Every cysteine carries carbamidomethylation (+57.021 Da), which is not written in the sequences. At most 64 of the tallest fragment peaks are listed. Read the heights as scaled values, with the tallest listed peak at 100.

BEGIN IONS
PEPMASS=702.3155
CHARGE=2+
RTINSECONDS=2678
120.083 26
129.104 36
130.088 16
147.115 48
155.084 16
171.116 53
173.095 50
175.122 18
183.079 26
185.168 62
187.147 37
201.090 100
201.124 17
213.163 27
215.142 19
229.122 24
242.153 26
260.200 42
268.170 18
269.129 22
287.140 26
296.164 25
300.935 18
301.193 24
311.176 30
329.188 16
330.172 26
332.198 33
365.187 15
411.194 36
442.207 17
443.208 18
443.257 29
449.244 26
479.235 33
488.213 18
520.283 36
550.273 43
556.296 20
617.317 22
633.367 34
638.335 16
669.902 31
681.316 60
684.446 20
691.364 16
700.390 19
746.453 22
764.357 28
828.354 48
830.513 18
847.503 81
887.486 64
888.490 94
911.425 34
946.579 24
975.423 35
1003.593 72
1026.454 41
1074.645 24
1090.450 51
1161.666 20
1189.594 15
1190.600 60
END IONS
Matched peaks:
147.12  y1 +K
332.20  y3 +GQ
479.24  y4 +M[Oxidation]
550.27  y5 +A
681.32  y6 +M
828.35  y7 +M[Oxidation]
975.42  y8 +F
488.21  y8++
1090.45  y9 +D
201.09  b2 +EA
129.10  y1-H2O
130.09  y1-NH3
617.32  y6-CH4SO
764.36  y7-CH4SO
911.43  y8-CH4SO
1026.45  y9-CH4SO
183.08  b2-H2O
296.16  b3-H2O
411.19  b4-H2O
173.10  a2
120.08  Imm-F
Best match: EALDFM[Oxidation]MAM[Oxidation]GQK (high, 98%)
Modified residues: oxidation on M6 and oxidation on M9
Formula: C58H94N14O20S3
Calculated mass: 1402.5931 Da
Precursor error: +16.6 ppm
Share of listed intensity explained: 38%
Backbone bonds with an ion: 9 of 11
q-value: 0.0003
Order not shown by the fragments: E1-A2, G10-Q11
Probably co-isolated: IGASAGVTIIAGGTSK (2+), giving b2 171.12, b3 242.15, b4 329.19, y5 449.24, y6 520.28, y7 633.37, y8 746.45, y9 847.50, y11 1003.59, y13 1161.67

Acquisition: Sample details: material: bacterial cells; medium: meat simulation medium; time: exponential growth phase. Digestion was done with trypsin. Measured on Q Exactive HF-X (HCD).